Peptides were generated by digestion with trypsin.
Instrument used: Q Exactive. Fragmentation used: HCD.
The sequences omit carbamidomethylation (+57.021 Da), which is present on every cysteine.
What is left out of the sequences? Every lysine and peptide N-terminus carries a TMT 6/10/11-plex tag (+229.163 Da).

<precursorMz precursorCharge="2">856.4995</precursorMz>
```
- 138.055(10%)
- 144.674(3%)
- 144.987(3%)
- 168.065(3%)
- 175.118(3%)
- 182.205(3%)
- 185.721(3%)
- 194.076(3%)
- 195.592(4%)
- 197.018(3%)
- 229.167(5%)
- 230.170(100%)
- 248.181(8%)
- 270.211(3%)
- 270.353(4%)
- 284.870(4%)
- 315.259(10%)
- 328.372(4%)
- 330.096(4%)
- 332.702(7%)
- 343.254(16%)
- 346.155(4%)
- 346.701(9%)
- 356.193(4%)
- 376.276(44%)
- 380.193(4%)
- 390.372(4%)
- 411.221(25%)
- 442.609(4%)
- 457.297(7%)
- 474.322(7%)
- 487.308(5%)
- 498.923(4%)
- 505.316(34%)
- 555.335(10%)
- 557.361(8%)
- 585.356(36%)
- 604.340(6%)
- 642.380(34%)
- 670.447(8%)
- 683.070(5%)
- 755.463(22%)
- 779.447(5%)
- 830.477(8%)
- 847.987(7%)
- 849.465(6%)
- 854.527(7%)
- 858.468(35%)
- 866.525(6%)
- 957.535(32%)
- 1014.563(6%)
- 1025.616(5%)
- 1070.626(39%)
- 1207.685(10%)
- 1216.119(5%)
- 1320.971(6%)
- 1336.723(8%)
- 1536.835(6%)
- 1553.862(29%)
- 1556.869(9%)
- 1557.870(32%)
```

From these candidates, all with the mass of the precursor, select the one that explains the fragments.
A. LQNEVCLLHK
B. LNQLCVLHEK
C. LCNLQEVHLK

B
b and y ions matched to peaks: 4 for A, 15 for B and 5 for C.

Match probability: 99%
Interpreted peaks: 376.276 -> y1, 505.316 -> y2, 642.380 -> y3, 755.463 -> y4, 854.527 -> y5, 1014.563 -> y6, 343.254 -> b1, 457.297 -> b2, 585.356 -> b3, 858.468 -> b5, 957.535 -> b6, 1070.626 -> b7, 1207.685 -> b8, 604.340 -> b8 2+, 1336.723 -> b9, 487.308 -> y2-H2O, 315.259 -> a1, 557.361 -> a3, 830.477 -> a5, 847.987 -> p-NH3 2+, 356.193 -> int(NQL), 380.193 -> int(LHE), 230.170 -> cleaved tag